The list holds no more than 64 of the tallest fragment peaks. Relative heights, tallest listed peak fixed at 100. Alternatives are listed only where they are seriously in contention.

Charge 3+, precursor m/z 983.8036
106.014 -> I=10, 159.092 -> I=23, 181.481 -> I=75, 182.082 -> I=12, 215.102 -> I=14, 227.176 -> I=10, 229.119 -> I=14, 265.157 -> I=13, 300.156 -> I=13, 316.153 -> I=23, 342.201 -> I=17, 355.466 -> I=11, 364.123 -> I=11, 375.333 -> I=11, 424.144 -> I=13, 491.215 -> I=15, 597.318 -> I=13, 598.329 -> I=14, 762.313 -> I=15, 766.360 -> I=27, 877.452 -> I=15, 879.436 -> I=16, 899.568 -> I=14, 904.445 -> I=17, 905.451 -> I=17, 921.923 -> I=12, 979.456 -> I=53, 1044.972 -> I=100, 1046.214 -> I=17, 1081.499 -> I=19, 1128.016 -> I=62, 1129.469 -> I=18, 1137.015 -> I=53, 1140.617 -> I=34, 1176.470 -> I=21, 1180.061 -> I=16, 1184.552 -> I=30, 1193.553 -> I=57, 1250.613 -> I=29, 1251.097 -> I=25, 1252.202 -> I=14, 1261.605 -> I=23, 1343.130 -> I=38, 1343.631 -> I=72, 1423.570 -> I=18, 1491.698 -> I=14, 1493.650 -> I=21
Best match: HEQASNVLSDISEFREDMPSILADVF (fairly high)
Modified residues: none
Formula: C128H197N33O45S
Calculated mass: 2948.3862 Da
Precursor mass error: +0.9 ppm
Matched intensity: 53%
Bonds covered: 9 of 25
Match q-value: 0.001
Species: Homo sapiens
Cleavage: one end was not made by the enzyme
Labelled peaks: int(DV) 215.102 | int(IL) 227.176 | int(DI) 229.119 | y2 265.157 | int(LAD) 300.156 | int(LSD) 316.153 | b7 766.360 | b8 879.436 | b16^2 921.923 | b17^2 979.456 | b18^2 1044.972 | b10 1081.499 | b20-18^2 1128.016 | b20^2 1137.015 | b21-18^2 1184.552 | b21^2 1193.553 | b24^2 1343.130 | b24^2 13C 1343.631

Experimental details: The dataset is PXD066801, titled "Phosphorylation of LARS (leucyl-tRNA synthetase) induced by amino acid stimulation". Material from Homo sapiens was analysed. Recorded for this sample: strain: HEK293T; material: cells; genotype: overexpression of FLAG-tagged LARS; extract: anti-FLAG affinity purification, in-gel digest of LARS band. Digested with trypsin. Spectra from Orbitrap Eclipse.